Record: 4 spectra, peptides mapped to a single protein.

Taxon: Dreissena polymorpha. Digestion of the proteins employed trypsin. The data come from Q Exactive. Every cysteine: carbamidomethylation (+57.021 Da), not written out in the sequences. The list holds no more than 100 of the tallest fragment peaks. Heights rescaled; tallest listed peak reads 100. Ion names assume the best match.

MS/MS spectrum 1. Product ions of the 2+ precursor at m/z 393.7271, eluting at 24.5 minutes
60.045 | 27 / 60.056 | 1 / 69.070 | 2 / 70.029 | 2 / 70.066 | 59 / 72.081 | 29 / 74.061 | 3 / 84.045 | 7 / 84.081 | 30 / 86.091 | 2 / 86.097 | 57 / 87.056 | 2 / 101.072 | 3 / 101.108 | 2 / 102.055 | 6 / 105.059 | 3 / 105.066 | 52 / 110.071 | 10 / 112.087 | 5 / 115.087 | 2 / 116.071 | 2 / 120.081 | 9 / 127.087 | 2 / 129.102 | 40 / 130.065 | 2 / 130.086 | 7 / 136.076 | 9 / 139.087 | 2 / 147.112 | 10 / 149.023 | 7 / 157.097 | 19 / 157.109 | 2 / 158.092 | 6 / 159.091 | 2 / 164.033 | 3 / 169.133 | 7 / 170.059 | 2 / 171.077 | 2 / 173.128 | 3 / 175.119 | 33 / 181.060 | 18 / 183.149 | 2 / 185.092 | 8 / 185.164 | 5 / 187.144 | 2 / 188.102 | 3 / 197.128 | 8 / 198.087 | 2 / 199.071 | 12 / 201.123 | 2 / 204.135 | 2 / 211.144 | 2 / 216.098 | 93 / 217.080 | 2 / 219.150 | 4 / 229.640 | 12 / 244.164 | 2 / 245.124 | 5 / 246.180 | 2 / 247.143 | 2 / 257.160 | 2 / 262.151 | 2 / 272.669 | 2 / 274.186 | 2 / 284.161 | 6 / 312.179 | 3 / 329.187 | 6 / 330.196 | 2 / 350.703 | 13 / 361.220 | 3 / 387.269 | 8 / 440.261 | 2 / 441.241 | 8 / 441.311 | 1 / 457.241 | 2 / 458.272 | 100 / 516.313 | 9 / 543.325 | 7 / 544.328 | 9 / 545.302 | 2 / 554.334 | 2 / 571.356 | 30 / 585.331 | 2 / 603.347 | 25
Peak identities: y1 175.119, y2 262.151, y3 361.220, y4 458.272, y4++ 229.640, y5 571.356, b2 216.098, y1-H2O 157.109, y1-NH3 158.092, y2-NH3 245.124, y4-H2O 440.261, y4-NH3 441.241, y5-NH3 554.334, b2-H2O 198.087, b2-NH3 199.071, a1 60.045, a2 188.102, internal PV-CO 169.133, internal LP-CO 183.149, internal PV 197.128, internal LP 211.144, internal PVS 284.161, P immonium 70.066, V immonium 72.081, Q-NH3 immonium 84.045, L/I immonium 86.097, Q immonium 101.072, R-NH3 immonium 112.087
Likeliest peptide: SQLPVSR
Certainty: 0.99

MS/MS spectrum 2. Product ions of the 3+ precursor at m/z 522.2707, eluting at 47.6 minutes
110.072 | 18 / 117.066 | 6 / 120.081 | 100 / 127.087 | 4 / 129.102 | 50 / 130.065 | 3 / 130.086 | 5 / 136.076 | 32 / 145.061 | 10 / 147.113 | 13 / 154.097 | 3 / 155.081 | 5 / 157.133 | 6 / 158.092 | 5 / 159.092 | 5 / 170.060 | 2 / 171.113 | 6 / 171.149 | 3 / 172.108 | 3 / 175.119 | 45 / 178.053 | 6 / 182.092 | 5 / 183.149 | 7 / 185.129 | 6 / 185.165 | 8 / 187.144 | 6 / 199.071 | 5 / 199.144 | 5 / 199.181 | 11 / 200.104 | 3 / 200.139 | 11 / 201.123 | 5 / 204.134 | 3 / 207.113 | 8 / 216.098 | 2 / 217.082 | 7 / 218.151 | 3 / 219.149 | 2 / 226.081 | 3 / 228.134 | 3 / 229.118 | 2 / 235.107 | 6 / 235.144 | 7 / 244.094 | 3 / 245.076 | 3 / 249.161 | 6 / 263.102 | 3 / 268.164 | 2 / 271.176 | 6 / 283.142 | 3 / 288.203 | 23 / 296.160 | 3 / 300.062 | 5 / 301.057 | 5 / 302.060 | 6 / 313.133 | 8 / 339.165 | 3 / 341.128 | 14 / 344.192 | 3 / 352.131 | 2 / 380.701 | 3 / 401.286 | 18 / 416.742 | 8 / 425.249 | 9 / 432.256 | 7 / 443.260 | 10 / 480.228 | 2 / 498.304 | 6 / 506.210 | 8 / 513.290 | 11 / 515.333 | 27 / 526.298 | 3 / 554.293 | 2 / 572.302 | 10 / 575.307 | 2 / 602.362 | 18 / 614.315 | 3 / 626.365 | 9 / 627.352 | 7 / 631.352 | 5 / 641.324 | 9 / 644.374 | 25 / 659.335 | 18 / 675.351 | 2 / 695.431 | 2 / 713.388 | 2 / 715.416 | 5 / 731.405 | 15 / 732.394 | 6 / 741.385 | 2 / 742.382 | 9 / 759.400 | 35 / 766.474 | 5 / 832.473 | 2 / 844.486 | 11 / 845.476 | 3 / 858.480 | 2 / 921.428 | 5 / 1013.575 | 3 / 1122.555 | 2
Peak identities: y1 175.119, y2 288.203, y3 401.286, y4 515.333, y5 644.374, y6 759.400, y9 1122.555, y11++ 675.351, b2 145.061, b3 216.098, b4 344.192, b5 443.260, b6 572.302, b7 659.335, b9 921.428, y1-NH3 158.092, y2-NH3 271.176, y4-NH3 498.304, y5-H2O 626.365, y5-NH3 627.352, y6-H2O 741.385, y6-NH3 742.382, b5-H2O 425.249, b6-H2O 554.293, b7-H2O 641.324, a2 117.066, internal ES-H2O 199.071, internal AK 200.139, internal VE-CO 201.123, internal SF-CO 207.113, internal ES 217.082, internal EN-H2O 226.081, internal NL 228.134, internal VE 229.118, internal SF 235.107, internal EN 244.094, internal DE 245.076, internal FD 263.102, F immonium 120.081
Likeliest peptide: SGAKVESFDENLIR
Certainty: 0.99

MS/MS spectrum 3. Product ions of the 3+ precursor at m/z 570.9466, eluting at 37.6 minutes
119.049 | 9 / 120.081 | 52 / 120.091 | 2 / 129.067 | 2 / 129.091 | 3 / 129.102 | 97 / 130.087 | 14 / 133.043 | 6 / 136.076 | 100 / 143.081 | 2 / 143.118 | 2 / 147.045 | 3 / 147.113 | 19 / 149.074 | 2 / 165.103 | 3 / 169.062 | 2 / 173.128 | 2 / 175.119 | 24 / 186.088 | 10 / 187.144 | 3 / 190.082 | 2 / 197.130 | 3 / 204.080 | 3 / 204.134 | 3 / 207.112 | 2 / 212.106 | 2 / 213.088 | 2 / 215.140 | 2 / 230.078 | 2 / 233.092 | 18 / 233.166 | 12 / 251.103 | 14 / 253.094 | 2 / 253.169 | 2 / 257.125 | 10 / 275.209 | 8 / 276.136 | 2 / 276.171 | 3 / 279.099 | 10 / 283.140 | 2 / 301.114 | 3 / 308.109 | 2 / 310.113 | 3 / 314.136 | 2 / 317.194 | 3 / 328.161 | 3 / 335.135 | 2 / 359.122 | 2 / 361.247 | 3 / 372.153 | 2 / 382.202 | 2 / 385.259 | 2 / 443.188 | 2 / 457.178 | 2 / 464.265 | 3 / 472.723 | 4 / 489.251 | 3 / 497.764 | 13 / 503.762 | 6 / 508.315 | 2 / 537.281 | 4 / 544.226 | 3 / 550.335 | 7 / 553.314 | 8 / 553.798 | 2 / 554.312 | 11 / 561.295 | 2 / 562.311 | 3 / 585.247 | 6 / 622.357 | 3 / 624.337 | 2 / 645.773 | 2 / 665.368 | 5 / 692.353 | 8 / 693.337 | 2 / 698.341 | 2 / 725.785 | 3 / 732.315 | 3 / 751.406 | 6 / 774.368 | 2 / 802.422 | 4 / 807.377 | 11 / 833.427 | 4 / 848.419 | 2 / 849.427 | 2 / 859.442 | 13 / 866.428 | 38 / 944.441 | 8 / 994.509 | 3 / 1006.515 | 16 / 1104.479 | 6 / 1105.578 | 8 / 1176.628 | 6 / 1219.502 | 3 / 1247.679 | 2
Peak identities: y1 147.113, y2 275.209, y4 550.335, y5 665.368, y6 802.422, y7 859.442, y8 1006.515, y8++ 503.762, y9 1105.578, y10 1176.628, y11++ 624.337, b2 279.099, y1-H2O 129.102, y1-NH3 130.087, y3-H2O 385.259, b12-H2O++ 645.773, a2 251.103, internal GQA 257.125, internal DGQ 301.114, internal GHD 310.113, internal GQAA 328.161, internal DGQA 372.153, F immonium 120.081, Y immonium 136.076
Likeliest peptide: YDGQAAVFGHDFQKK
Certainty: 0.99
Looks chimeric with: FKDENFTLK, 2+, precursor 571.30. Ions: b2 276.171, y3 361.247, y4 508.315, y5 622.357, y6 751.406, y7 866.428

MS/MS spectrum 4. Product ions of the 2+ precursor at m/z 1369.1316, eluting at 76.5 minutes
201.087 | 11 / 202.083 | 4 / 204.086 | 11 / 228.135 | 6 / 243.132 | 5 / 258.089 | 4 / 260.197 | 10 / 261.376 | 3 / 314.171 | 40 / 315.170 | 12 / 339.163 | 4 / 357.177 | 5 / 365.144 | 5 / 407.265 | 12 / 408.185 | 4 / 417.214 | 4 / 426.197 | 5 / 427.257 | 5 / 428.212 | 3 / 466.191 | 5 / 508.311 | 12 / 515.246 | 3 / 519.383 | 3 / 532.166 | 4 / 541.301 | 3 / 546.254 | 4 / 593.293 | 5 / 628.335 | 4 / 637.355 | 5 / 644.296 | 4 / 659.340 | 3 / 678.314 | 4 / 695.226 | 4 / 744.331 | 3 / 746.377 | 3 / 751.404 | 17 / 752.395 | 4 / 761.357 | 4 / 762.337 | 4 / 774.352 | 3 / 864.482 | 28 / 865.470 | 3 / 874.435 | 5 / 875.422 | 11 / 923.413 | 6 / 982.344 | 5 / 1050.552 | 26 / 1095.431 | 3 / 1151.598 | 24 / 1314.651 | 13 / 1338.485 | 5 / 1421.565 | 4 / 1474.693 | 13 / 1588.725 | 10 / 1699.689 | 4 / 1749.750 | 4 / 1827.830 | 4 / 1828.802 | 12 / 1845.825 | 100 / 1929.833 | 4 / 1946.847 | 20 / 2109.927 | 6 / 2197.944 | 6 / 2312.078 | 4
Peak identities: y2 260.197, y3 407.265, y4 508.311, y5 637.355, y6 751.404, y7 864.482, y9 1050.552, y10 1151.598, y11 1314.651, y12 1474.693, y13 1588.725, y15 1845.825, y15++ 923.413, y16 1946.847, y17 2109.927, b3 314.171, b4 427.257, b5 541.301, b6 628.335, y15-H2O 1827.830, y15-NH3 1828.802, y16-NH3 1929.833, b8-H2O 874.435, b8-NH3 875.422, internal AE 201.087, internal NS 202.083, internal LN 228.135, internal EL 243.132, internal PC 258.089, internal LNS 315.170, internal ELN 357.177, internal NSY 365.144, internal AELN 428.212, internal NSYT 466.191, internal PCNC 532.166, internal PCNCY 695.226
Likeliest peptide: LAELNSYTPCNCYTGELNETFLK
Certainty: 0.99

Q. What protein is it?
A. E1 ubiquitin-activating enzyme (DPMN_121144, A0A9D4JP70).

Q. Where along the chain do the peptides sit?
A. LAELNSYTPCNCYTGELNETFLK (128-150), SQLPVSR (337-343), SGAKVESFDENLIR (362-375), YDGQAAVFGHDFQKK (443-457).

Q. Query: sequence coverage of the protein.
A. 59/1047 residues (6%).